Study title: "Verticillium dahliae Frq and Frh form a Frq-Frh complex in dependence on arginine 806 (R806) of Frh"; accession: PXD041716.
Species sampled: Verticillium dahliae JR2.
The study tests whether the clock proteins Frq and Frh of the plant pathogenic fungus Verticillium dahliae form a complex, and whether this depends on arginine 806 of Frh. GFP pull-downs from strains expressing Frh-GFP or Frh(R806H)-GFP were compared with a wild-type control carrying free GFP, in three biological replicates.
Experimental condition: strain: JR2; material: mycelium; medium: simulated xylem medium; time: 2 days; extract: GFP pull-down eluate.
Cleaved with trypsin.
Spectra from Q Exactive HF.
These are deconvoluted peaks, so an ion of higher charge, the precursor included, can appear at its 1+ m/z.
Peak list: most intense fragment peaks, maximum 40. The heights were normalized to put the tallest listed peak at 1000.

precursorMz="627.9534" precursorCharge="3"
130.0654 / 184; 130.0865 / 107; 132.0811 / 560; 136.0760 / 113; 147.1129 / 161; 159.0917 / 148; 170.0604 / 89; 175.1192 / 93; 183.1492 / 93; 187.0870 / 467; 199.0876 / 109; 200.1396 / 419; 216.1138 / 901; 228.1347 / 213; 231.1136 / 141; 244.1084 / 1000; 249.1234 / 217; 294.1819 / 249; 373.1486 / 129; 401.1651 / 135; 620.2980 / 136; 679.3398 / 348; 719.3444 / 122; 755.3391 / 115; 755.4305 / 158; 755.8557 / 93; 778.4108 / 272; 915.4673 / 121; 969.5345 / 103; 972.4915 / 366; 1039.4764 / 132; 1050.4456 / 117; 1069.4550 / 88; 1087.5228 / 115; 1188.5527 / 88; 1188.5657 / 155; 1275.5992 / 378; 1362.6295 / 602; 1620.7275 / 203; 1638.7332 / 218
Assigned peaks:
* 147.1129 = y1+
* 294.1819 = y2+
* 679.3398 = y5+
* 778.4108 = y6+
* 915.4673 = y7+
* 972.4915 = y8+
* 1087.5228 = y9+
* 1188.5657 = y10+
* 1275.5992 = y11+
* 1362.6295 = y12+
* 1638.7332 = y14+
* 244.1084 = b2+
* 373.1486 = b3+
* 130.0865 = y1-NH3+
* 1620.7275 = y14-H2O+
* 216.1138 = a2+
* 159.0917 = imm(W)
ID: GWEFSSTDGHVEQQFK (prob. 0.99)
Modifications: none
Molecular formula: C84H116N22O28
Calculated monoisotopic mass: 1880.8329 Da
Error: +2.9 ppm
Matched intensity: 58%
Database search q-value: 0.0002
Neutral mass: 1880.838 Da
Specificity: one end was not made by the enzyme